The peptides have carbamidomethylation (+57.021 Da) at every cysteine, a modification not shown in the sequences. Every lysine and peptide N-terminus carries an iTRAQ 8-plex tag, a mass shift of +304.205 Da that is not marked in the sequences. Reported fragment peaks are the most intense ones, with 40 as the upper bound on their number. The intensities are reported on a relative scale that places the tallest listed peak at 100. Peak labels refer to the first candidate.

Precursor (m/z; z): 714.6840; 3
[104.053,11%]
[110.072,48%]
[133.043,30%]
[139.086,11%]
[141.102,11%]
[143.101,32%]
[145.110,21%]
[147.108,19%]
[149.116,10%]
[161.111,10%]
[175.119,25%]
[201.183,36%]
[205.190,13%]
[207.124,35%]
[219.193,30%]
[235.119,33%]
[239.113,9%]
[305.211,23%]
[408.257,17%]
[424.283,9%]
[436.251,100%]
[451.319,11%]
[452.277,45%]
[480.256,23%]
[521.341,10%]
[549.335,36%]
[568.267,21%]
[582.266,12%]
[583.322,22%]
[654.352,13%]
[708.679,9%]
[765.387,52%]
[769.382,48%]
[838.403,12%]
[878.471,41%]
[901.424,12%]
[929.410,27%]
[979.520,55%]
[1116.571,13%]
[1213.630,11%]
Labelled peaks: 104.053 -> immonium M | 110.072 -> immonium H | 133.043 -> immonium C(cam) | 175.119 -> y1 | 207.124 -> int. PH-CO | 235.119 -> int. PH | 239.113 -> int. HT | 305.211 -> cleaved tag | 424.283 -> a1 | 452.277 -> b1 | 480.256 -> y4 | 582.266 -> b7²⁺ | 583.322 -> b2 | 654.352 -> b3 | 708.679 -> prec-H2O³⁺ | 765.387 -> y7 | 769.382 -> b4 | 878.471 -> y8 | 901.424 -> a5 | 929.410 -> b5 | 979.520 -> y9 | 1116.571 -> y10 | 1213.630 -> y11
Best candidate: FMADCPHTIGVEFGTR, probability 99%
Precursor mass error: -1.8 ppm
Bonds covered: 11 of 15
Precursor neutral mass: 2141.030 Da
Order not fixed by the main ion series: G10-E12, F13-T15

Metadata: Cleaved with trypsin. Instrument = Q Exactive.